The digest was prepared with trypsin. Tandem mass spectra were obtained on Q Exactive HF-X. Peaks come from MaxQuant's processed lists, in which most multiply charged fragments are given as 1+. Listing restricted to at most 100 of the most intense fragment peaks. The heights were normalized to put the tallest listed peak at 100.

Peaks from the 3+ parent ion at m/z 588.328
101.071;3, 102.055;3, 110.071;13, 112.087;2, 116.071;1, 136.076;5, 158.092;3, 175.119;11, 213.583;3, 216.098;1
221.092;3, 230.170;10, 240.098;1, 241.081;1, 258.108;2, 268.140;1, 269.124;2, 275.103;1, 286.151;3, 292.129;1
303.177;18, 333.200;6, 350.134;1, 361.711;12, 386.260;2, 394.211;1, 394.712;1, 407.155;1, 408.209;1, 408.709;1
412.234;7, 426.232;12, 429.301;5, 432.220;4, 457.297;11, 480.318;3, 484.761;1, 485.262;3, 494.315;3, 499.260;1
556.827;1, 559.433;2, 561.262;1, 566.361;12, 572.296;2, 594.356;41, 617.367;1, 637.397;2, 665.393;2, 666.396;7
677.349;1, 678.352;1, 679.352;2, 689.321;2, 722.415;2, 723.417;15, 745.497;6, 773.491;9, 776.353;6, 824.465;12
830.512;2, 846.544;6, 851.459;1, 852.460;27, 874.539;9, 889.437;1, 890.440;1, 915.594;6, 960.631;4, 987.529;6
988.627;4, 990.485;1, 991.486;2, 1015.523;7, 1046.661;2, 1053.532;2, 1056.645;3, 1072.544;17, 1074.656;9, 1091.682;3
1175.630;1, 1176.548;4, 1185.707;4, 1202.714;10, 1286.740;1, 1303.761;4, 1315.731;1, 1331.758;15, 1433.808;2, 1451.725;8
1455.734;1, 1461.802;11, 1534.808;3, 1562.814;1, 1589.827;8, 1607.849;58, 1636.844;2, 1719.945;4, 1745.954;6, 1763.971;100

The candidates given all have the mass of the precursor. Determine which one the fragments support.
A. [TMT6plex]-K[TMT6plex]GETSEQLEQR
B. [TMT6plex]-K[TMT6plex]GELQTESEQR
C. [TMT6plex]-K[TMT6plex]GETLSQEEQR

It is C, [TMT6plex]-K[TMT6plex]GETLSQEEQR.

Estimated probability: 0.99
Fragment ions: imm(Q) at 101.071; imm(E) at 102.055; imm(R-NH3) at 112.087; y1-NH3 at 158.092; y1 at 175.119; cleaved tag at 230.170; y2-NH3 at 286.151; y2 at 303.177; y3 at 432.220; b5 2+ at 494.315; a1 at 559.433; y4 at 561.262; y5 at 689.321; a3 at 745.497; b3 at 773.491; y6 at 776.353; a4 at 846.544; b4 at 874.539; y7 at 889.437; y8 at 990.485; a6 at 1046.661; b6-H2O at 1056.645; b6 at 1074.656; y10 at 1176.548; b7 at 1202.714; a8 at 1303.761; b8 at 1331.758